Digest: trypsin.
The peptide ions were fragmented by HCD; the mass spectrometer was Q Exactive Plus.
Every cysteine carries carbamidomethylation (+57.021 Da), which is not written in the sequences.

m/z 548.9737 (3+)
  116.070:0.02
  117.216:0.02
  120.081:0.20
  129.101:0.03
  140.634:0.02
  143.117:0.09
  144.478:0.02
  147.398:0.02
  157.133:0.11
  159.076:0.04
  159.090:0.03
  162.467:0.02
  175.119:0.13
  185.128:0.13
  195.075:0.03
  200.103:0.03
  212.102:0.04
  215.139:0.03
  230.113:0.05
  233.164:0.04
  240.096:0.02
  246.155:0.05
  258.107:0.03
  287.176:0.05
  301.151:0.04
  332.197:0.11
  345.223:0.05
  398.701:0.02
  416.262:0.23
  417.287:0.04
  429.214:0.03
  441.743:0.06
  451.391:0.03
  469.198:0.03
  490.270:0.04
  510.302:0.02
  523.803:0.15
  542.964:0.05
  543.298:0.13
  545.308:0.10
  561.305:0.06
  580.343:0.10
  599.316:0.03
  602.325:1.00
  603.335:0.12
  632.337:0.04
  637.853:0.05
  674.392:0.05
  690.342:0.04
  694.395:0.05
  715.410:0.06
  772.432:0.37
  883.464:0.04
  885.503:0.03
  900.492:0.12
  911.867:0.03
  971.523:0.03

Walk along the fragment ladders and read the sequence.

The neutral mass is 1643.899 Da for the 3+ precursor at m/z 548.9737.

y ions in order from the C-terminus, measured from water plus a proton (19.018):
y1 175.119: +156.101 = R
y2 246.155: +71.036 = A
y3 345.223: +99.068 = V
y4 416.262: +71.039 = A
y5 545.308: +129.046 = E
y6 602.325: +57.017 = G
y7 715.410: +113.085 = L/I
y8 772.432: +57.022 = G
y9 900.492: +128.060 = Q
y10 971.523: +71.031 = A
MH+ minus the last y ion: 673.38 = a gap, not read here

From a start of one proton (1.007), the b ions read from the N-terminal end:
b2 185.128: +184.121 = a gap that may be A + L/I (this step gives no order)
b3 332.197: +147.069 = F
b? 674.392: +342.195 = a gap that may be R + W (this step gives no order)

Together the steps give (184.121 Da)F(342.195 Da)AQGLGEAVAR, with each open stretch written as its mass. L stands for leucine or isoleucine, which have the same mass.

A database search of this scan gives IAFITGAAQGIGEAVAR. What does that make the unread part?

IA weighs 184.121, for the gap of 184.121.
ITGA weighs 342.190, for the gap of 342.195.
Total: 1643.900 Da calculated, 1643.899 Da from the precursor.

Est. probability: 0.99
Fragment assignments: 120.081 = F immonium, 157.133 = a2, 159.076 = int(TG), 175.119 = y1, 185.128 = b2, 200.103 = int(AQ), 212.102 = int(TGA-18), 215.139 = int(IT), 230.113 = int(TGA), 240.096 = int(GEA-18), 246.155 = y2, 258.107 = int(GEA), 301.151 = int(TGAA), 332.197 = b3, 345.223 = y3, 416.262 = y4, 441.743 = y9-18(2+), 542.964 = p-18(3+), 543.298 = p-17(3+), 545.308 = y5, 602.325 = y6, 674.392 = b7, 715.410 = y7, 772.432 = y8, 883.464 = y9-17, 900.492 = y9, 971.523 = y10